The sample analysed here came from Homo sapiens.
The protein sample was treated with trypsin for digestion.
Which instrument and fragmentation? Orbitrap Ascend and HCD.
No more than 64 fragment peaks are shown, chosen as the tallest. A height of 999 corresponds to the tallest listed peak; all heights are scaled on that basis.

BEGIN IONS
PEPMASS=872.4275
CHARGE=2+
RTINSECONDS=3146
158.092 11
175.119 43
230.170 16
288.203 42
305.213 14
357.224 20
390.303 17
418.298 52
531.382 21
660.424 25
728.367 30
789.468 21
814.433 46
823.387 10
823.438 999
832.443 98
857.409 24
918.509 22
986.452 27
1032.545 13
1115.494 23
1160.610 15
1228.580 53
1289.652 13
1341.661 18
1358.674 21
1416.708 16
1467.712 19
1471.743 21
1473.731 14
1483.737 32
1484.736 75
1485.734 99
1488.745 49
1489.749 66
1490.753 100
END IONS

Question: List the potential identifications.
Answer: {"[TMTpro]-LLEEENQES[Phospho]LR": "very strong"}

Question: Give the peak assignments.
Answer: 175.119 (y1+) | 288.203 (y2+) | 418.298 (b1+) | 531.382 (b2+) | 660.424 (b3+) | 789.468 (b4+) | 918.509 (b5+) | 1032.545 (b6+) | 1160.610 (b7+) | 1289.652 (b8+) | 158.092 (y1-NH3+) | 357.224 (y3-H3PO4+) | 728.367 (y6-H3PO4+) | 857.409 (y7-H3PO4+) | 986.452 (y8-H3PO4+) | 1115.494 (y9-H3PO4+) | 1228.580 (y10-H3PO4+) | 1358.674 (b9-H3PO4+) | 390.303 (a1+) | 823.438 (precursor-H3PO4++) | 305.213 (cleaved tag)